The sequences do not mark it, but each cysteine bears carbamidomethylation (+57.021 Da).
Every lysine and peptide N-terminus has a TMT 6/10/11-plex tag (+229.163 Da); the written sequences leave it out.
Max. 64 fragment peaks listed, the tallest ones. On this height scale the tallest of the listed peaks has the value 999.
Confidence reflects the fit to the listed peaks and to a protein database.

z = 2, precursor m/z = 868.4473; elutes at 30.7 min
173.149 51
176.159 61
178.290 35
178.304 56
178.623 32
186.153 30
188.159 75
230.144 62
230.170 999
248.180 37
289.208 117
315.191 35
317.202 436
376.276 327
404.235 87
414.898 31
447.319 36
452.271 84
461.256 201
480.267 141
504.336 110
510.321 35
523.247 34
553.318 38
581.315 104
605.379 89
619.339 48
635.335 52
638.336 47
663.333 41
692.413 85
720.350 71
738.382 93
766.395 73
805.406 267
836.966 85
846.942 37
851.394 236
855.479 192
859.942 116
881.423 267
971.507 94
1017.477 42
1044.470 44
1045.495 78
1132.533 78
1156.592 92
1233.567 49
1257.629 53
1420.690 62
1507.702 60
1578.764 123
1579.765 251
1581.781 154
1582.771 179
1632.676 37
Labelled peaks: 230.170 is tag ion; 289.208 is a1; 317.202 is b1; 376.276 is y1; 452.271 is a2; 480.267 is b2; 504.336 is y2; 553.318 is a3; 581.315 is b3; 605.379 is y3; 638.336 is b4; 692.413 is y4; 766.395 is b5; 855.479 is y5; 859.942 is p-NH3^2; 881.423 is b6
Best candidate: SYTGQDYSTQK
Probability correct: 0.99
Other candidates: none found
Molecular formula: C70[13C]8H120N16[15N]2O26
Calculated monoisotopic mass: 1734.8830 Da
Matched intensity: 50%
Backbone bonds with an ion: 10 of 10
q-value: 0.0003
Taxon: Mus musculus
Peptide ends: one end was not made by the enzyme
Order taken from the database: none

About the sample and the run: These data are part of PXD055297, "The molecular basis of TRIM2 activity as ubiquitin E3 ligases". Organisms in this study: Homo sapiens and Mus musculus. Experimental condition: method: TMT isobaric labelling, high pH reversed-phase fractionation, nanoLC-MS/MS DDA; fraction: fraction 10. Digestion protease: trypsin. Which fragmentation method? HCD.